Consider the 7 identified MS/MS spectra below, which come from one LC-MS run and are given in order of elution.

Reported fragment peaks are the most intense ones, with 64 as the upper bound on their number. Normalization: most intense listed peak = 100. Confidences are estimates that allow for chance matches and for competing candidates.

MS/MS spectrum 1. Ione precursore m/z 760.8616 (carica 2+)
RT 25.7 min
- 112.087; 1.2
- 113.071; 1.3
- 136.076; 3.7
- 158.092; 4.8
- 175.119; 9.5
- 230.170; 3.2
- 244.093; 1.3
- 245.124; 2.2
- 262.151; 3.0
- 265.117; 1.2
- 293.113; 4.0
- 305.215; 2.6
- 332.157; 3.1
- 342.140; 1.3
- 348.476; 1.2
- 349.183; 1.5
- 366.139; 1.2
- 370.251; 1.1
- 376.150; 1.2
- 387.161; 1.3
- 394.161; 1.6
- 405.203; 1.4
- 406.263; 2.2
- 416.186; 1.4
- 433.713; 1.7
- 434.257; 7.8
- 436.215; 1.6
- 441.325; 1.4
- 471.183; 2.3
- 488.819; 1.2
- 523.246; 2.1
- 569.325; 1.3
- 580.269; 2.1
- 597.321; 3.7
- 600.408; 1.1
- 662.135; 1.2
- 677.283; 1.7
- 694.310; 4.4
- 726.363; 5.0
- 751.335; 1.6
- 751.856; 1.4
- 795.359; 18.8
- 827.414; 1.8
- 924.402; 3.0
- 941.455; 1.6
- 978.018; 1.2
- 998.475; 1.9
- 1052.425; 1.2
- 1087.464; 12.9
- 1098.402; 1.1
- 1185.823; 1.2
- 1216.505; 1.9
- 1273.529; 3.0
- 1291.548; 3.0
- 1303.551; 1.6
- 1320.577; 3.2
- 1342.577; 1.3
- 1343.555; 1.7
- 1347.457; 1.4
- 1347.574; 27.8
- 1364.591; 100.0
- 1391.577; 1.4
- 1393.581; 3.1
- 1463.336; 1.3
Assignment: [TMTpro]-EYETGGGSSSSR (confidence 99%)
Modified residues: a TMTpro tag on the N-terminus
Chemical formula: C55[13C]7H98N16[15N]2O26
Bond coverage: 10 of 11
Protein: RNA-binding protein 15 (Rbm15, Q0VBL3)
Position in protein: 110-121
Precursor neutral mass: 1519.709 Da
Fragment assignments: y(1) 175.119; y(2) 262.151; y(3) 349.183; y(4) 436.215; y(5) 523.246; y(6) 580.269; y(8) 694.310; y(9) 795.359; y(10) 924.402; y(11) 1087.464; b(1) 434.257; b(2) 597.321; b(3) 726.363; b(4) 827.414; b(6) 941.455; b(7) 998.475; y(1)-NH3 158.092; y(2)-NH3 245.124; y(3)-NH3 332.157; y(8)-NH3 677.283; a(1) 406.263; a(2) 569.325; parent-H2O²⁺ 751.856; internal YET-H2O 376.150; internal YET 394.161; immonium R-NH3 112.087; immonium Y 136.076; whole tag 305.215

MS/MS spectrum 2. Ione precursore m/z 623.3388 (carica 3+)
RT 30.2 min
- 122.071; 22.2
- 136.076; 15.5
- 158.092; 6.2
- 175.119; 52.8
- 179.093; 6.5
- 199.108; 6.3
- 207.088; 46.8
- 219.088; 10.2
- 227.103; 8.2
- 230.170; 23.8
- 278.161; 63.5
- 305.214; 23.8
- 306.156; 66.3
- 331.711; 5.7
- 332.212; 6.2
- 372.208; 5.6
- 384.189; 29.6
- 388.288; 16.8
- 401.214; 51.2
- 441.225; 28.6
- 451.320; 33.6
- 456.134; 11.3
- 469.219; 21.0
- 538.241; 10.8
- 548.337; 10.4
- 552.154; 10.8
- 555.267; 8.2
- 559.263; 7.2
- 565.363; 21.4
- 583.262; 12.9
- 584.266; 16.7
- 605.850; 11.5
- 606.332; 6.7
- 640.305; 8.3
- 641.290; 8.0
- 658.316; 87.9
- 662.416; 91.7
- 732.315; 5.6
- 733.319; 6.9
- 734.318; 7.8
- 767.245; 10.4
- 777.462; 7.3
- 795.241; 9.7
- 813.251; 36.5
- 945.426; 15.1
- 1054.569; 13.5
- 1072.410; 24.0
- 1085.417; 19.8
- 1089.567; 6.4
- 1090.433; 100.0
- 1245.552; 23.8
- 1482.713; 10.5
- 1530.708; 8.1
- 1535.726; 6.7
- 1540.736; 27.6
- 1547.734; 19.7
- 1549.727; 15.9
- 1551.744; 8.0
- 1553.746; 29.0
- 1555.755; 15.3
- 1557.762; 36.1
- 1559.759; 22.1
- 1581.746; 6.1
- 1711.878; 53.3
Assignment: [TMTpro]-GK[TMTpro]ETADQEPER (confidence 99%)
Modified residues: a TMTpro tag on the N-terminus and a TMTpro tag on K2
Chemical formula: C66[13C]14H132N18[15N]4O28
Bond coverage: 5 of 10
Protein: Probable ATP-dependent RNA helicase DDX27 (Ddx27, Q921N6)
Position in protein: 606-616
Precursor neutral mass: 1866.995 Da
Fragment assignments: y(1) 175.119; y(3) 401.214; y(5) 658.316; y(8) 945.426; b(5)²⁺ 548.337; b(6)²⁺ 605.850; y(1)-NH3 158.092; y(3)-NH3 384.189; y(5)-H2O 640.305; y(5)-NH3 641.290; whole tag 305.214

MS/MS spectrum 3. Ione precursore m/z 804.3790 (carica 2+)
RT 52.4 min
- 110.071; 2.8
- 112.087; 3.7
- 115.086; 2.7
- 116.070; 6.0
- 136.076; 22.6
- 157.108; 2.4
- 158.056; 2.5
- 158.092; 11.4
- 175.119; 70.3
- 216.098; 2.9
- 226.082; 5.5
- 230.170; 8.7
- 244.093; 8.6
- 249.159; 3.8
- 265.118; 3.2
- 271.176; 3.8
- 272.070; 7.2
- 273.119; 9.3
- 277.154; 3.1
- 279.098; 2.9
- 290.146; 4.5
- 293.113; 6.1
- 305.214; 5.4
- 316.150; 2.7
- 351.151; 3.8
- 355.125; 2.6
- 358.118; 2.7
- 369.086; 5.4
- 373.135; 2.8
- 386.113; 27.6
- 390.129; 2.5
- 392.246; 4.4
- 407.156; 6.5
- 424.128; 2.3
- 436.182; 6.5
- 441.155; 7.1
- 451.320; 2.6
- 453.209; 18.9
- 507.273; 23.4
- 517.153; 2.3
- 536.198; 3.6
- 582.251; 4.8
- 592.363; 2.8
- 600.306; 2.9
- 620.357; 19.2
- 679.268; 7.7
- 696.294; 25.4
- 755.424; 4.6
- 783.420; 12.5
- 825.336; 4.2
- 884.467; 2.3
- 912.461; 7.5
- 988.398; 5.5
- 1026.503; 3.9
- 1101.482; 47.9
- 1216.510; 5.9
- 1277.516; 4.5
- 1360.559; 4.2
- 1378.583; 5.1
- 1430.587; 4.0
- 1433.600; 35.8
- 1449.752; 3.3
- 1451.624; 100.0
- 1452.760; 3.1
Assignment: [TMTpro]-SDLYENEYDR (confidence 99%)
Modified residues: a TMTpro tag on the N-terminus
Chemical formula: C63[13C]7H103N15[15N]2O26
Bond coverage: 9 of 9
Protein: Protein SON (Son, Q9QX47)
Position in protein: 1550-1559
Precursor neutral mass: 1606.743 Da
Fragment assignments: y(1) 175.119; y(2) 290.146; y(3) 453.209; y(4) 582.251; y(5) 696.294; y(6) 825.336; y(7) 988.398; y(8) 1101.482; y(9) 1216.510; b(1) 392.246; b(2) 507.273; b(3) 620.357; b(4) 783.420; b(5) 912.461; b(6) 1026.503; y(1)-H2O 157.108; y(1)-NH3 158.092; y(2)-NH3 273.119; y(3)-NH3 436.182; y(5)-NH3 679.268; a(3) 592.363; a(4) 755.424; a(5) 884.467; internal EN-CO 216.098; internal EN-H2O 226.082; internal EN 244.093; internal LY-CO 249.159; internal YE-CO 265.118; internal LY 277.154; internal YD 279.098; internal YE 293.113; internal ENE-H2O 355.125; internal ENE 373.135; internal YEN 407.156; internal YENE 536.198; immonium R-NH3 112.087; immonium Y 136.076; whole tag 305.214

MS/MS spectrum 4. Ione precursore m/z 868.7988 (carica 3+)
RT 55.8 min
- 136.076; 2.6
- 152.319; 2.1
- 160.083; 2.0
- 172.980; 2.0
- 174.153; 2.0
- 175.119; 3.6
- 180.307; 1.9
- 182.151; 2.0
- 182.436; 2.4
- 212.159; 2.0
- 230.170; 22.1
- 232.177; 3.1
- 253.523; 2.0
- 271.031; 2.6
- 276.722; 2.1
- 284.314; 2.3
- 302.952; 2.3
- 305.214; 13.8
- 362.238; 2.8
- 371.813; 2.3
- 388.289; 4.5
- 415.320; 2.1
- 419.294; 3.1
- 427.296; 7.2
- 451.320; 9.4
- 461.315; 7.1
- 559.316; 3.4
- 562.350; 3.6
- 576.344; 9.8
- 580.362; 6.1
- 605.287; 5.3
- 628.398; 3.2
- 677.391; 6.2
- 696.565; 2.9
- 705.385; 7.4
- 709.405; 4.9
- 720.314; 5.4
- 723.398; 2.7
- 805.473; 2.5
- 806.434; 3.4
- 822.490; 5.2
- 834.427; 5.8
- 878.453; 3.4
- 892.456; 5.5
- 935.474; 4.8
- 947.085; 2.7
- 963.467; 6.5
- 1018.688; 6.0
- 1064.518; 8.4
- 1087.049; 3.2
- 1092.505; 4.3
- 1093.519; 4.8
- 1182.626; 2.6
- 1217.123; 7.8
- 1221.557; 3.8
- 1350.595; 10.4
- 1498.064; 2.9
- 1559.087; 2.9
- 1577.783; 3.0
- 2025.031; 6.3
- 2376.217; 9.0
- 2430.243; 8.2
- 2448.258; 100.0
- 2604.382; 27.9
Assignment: [TMTpro]-RDEEEEEEK[TMTpro]LEEK[TMTpro] (confidence 99%)
Modified residues: a TMTpro tag on the N-terminus, a TMTpro tag on K9 and a TMTpro tag on K13
Chemical formula: C92[13C]21H185N21[15N]6O41
Bond coverage: 12 of 12
Protein: Calnexin (Canx, P35564)
Position in protein: 538-550
Precursor neutral mass: 2603.375 Da
Fragment assignments: y(1) 451.320; y(2) 580.362; y(3) 709.405; y(4) 822.490; b(1) 461.315; b(2) 576.344; b(3) 705.385; b(4) 834.427; b(5) 963.467; b(6) 1092.505; b(7) 1221.557; b(8) 1350.595; b(11) 2025.031; y(2)-H2O 562.350; b(2)-NH3 559.316; a(3) 677.391; a(4) 806.434; a(5) 935.474; a(6) 1064.518; parent 2604.382; whole tag 305.214

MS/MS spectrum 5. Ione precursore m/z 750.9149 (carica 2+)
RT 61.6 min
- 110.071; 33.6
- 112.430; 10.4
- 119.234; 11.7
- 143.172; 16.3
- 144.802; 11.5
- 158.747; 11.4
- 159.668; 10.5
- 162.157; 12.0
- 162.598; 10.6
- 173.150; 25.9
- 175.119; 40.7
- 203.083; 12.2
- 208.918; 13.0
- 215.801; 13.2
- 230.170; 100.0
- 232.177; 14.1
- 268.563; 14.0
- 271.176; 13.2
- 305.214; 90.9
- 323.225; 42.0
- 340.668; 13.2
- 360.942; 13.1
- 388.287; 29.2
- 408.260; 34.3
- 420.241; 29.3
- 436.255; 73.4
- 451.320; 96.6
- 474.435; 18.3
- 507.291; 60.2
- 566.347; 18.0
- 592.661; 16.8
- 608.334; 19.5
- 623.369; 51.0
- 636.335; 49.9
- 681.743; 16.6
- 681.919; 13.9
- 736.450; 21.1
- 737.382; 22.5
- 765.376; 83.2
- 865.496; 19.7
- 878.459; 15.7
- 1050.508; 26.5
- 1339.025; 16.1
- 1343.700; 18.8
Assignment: [TMTpro]-MAEEIGDK[TMTpro] (confidence 99%)
Modified residues: a TMTpro tag on the N-terminus and a TMTpro tag on K8
Chemical formula: C52[13C]14H111N11[15N]4O21S
Bond coverage: 7 of 7
Protein: Transcriptional regulator ATRX (Atrx, Q61687)
Position in protein: 2012-2019
Precursor neutral mass: 1499.815 Da
Fragment assignments: y(1) 451.320; y(2) 566.347; y(3) 623.369; y(4) 736.450; y(5) 865.496; b(1) 436.255; b(2) 507.291; b(3) 636.335; b(4) 765.376; b(5) 878.459; b(7) 1050.508; a(1) 408.260; a(3) 608.334; a(4) 737.382; whole tag 305.214

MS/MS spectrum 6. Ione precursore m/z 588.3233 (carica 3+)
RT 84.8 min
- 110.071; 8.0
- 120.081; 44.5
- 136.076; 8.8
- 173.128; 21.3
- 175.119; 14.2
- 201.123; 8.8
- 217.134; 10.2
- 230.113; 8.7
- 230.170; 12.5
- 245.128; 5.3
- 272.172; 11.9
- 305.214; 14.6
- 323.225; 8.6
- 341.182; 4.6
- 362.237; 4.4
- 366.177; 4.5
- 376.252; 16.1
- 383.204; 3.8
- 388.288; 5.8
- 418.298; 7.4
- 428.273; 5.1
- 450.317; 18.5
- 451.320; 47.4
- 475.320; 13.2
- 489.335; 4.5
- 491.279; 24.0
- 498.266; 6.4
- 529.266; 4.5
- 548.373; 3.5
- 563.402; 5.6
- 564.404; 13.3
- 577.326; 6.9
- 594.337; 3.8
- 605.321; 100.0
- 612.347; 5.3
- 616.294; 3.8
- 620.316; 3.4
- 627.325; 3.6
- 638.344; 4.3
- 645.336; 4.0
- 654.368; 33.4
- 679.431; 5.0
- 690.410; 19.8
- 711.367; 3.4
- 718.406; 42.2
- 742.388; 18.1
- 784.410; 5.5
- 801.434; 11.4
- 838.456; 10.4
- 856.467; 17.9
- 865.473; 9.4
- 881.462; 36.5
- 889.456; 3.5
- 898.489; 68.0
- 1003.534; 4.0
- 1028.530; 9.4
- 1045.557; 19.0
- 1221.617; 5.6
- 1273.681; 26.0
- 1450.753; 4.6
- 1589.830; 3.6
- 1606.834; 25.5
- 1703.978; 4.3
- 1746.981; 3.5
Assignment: [TMTpro]-ADNIFPFPERPR (confidence 99%)
Modified residues: a TMTpro tag on the N-terminus
Chemical formula: C75[13C]7H124N20[15N]2O21
Bond coverage: 10 of 11
Protein: Cytoplasmic polyadenylation element-binding protein 4 (Cpeb4, Q7TN98)
Position in protein: 368-379
Precursor neutral mass: 1761.948 Da
Fragment assignments: y(1) 175.119; y(2) 272.172; y(3) 428.273; y(5) 654.368; y(6) 801.434; y(7) 898.489; y(8) 1045.557; b(1) 376.252; b(2) 491.279; b(3) 605.321; b(4) 718.406; b(5) 865.473; y(6)-NH3 784.410; y(7)-NH3 881.462; y(8)-NH3 1028.530; a(3) 577.326; a(4) 690.410; internal FP-CO 217.134; internal FP 245.128; internal PER 383.204; internal PFPER 627.325; immonium F 120.081; whole tag 305.214

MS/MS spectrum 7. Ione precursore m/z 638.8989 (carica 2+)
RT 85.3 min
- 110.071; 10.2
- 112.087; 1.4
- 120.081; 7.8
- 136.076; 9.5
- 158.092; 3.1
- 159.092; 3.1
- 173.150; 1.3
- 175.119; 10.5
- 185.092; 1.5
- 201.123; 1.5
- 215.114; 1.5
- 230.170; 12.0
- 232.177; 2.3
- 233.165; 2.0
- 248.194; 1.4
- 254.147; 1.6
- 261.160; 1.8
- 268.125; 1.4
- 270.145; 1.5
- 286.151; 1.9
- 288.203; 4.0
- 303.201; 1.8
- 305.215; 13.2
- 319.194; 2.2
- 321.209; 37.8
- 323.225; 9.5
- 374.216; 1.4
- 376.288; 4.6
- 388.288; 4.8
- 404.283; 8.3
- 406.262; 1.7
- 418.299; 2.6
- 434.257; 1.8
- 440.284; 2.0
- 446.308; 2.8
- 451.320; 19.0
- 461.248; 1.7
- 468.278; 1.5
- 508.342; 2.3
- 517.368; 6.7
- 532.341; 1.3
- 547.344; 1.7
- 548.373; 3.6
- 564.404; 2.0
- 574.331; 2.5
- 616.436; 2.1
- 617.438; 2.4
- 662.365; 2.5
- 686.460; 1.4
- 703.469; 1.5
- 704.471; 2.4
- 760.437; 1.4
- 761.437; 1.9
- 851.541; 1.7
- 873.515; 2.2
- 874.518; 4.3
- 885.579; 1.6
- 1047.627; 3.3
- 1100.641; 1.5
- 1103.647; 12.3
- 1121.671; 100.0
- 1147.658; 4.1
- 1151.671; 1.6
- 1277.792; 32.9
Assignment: [TMTpro]-VLVSLSAAGR (confidence 90%)
Modified residues: a TMTpro tag on the N-terminus
Chemical formula: C50[13C]7H102N14[15N]2O16
Bond coverage: 7 of 9
Protein: Annexin A4 (Anxa4, P97429)
Position in protein: 151-160
Precursor neutral mass: 1275.783 Da
Fragment assignments: y(1) 175.119; y(4) 374.216; y(5) 461.248; y(6) 574.331; y(8) 760.437; y(9) 873.515; b(1) 404.283; b(2) 517.368; b(3) 616.436; b(4) 703.469; y(1)-NH3 158.092; y(2)-NH3 215.114; y(3)-NH3 286.151; b(6)-H2O 885.579; a(1) 376.288; immonium R-NH3 112.087; whole tag 305.215

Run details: Species of origin: Mus musculus. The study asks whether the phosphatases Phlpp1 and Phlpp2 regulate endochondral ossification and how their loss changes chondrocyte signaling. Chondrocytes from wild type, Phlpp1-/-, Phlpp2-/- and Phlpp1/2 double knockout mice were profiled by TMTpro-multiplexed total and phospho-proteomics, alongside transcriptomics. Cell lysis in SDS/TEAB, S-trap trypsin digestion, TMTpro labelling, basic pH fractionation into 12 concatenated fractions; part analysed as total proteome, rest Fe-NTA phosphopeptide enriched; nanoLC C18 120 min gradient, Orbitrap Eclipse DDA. Conditions of this sample: material: chondrocytes; extract: total protein (unenriched); fraction: 08. The digestion used trypsin.